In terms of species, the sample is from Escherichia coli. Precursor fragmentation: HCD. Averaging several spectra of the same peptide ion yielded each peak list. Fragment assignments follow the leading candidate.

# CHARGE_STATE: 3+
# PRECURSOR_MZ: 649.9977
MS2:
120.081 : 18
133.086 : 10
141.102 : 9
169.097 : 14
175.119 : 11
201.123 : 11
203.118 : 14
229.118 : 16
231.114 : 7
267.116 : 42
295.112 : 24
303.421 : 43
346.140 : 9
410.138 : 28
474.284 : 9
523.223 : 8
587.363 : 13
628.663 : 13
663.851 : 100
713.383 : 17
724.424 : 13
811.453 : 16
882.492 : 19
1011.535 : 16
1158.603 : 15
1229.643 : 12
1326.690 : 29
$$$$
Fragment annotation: 663.851 -> y11 2+; 267.116 -> a2; 1326.690 -> y11; 410.138 -> b3; 295.112 -> b2; 882.492 -> y7; 120.081 -> imm(F); 713.383 -> y12 2+; 811.453 -> y6; 229.118 -> DI internal; 1011.535 -> y8; 1158.603 -> y9; 169.097 -> PA internal; 628.663 -> prec-CH4SO 3+; 724.424 -> y5; 587.363 -> y4; 1229.643 -> y10; 201.123 -> DI-CO internal; 175.119 -> y1; 474.284 -> y3; 141.102 -> PA-CO internal; 346.140 -> b3-CH4SO; 523.223 -> b4; 231.114 -> b2-CH4SO
Sequence: M[+15.9949]FDIVPAFEASHLLWR
Est. probability: 0.99
Modified residues: oxidation on M1 | Formula: C92H134N22O23S | Theoretical neutral mass: 1946.9713 Da | Share of listed intensity explained: 88% | Residues the ladder does not order: M1-F2, L14-W15